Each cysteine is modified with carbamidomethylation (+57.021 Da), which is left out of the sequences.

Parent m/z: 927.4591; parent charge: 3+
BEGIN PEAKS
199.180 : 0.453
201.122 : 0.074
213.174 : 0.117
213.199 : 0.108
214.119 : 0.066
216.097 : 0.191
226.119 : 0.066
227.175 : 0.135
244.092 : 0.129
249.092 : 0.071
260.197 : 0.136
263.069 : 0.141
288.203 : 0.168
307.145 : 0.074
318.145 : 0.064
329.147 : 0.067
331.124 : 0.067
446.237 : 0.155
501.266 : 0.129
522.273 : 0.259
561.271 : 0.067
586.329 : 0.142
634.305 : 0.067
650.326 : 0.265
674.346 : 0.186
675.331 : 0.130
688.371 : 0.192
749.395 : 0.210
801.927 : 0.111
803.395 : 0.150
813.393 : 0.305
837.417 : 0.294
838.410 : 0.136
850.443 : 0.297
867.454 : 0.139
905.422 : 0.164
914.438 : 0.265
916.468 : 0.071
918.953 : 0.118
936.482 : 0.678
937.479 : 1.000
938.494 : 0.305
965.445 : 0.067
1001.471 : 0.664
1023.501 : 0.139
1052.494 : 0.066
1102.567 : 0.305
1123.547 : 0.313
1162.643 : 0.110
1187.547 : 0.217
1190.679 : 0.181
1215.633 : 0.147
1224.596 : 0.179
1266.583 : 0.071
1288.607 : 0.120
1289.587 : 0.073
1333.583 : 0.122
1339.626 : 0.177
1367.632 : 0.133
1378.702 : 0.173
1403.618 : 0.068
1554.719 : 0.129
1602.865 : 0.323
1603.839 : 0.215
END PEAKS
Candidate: LLPGYKDLYVSQDTWSTYQSM(ox)LR 0.99
Modified residues: oxidation on M21 | Monoisotopic mass: 2779.3527 Da | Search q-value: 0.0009 | From protein: Phospholipase B-like (DPMN_083818, A0A9D4BIT9) | Taxon: Dreissena polymorpha | Measured neutral mass: 2779.355 Da | Order not shown by the fragments: P3-V10, S11-Q12, S20-M21, L22-R23
Assignments:
199.180: a2
227.175: b2
288.203: y2
318.145: int PGY
331.124: int SQD
446.237: int PGYK
522.273: y4
586.329: y5-64
650.326: y5
674.346: int PGYKDL
749.395: y6-64
813.393: y6
850.443: y7-64
914.438: y7
937.479: y8-64
1001.471: y8
1123.547: y9-64
1162.643: b10
1187.547: y9
1224.596: y10-64
1288.607: y10
1339.626: y11-64
1403.618: y11
1554.719: y13-64

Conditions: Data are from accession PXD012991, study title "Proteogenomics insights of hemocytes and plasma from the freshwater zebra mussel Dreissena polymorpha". The biological material was derived from Dreissena polymorpha. Proteins were proteolysed with trypsin. Measurements were performed with Q Exactive as the instrument.